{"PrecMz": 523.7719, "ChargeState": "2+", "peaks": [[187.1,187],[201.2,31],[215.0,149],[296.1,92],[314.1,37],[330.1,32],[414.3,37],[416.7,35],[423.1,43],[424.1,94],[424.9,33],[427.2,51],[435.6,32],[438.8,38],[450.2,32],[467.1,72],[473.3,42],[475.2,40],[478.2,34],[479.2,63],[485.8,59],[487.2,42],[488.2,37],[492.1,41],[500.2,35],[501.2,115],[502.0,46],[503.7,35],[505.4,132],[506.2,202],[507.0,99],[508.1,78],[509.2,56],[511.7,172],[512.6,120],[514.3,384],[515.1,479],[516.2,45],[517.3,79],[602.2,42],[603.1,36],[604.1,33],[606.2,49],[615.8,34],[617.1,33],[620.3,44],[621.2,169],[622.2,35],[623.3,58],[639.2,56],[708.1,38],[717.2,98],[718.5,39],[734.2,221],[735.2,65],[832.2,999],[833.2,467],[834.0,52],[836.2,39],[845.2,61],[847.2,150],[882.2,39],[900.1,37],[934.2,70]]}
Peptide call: TIDDADGLVK (confidence 0.98)
Monoisotopic mass: 1045.5292 Da | Precursor mass error: +0.1 ppm | Share of listed intensity explained: 38% | Bond coverage: 3 of 9 | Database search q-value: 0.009 | Protein: Dihydrolipoyl dehydrogenase (KP509_33G058700, A0A8T2QQI5) | Protein positions: 440-449 | Taxon: Ceratopteris richardii
Peak annotations: 187.1: a2, 215.0: b2, 330.1: b3, 427.2: b4-H2O, 514.3: parent-H2O++, 602.2: y6, 717.2: y7, 832.2: y8, 833.2: y8 isotope, 882.2: b9-H2O

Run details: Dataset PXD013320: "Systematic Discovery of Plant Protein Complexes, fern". The sample originates from Ceratopteris richardii. Sample details: run type: fraction series; material: frond extract; extract: native extract, size exclusion chromatography. The digesting enzyme was trypsin. Data acquired on Orbitrap Fusion. MS2 resolution: low (0.5 m/z tolerance).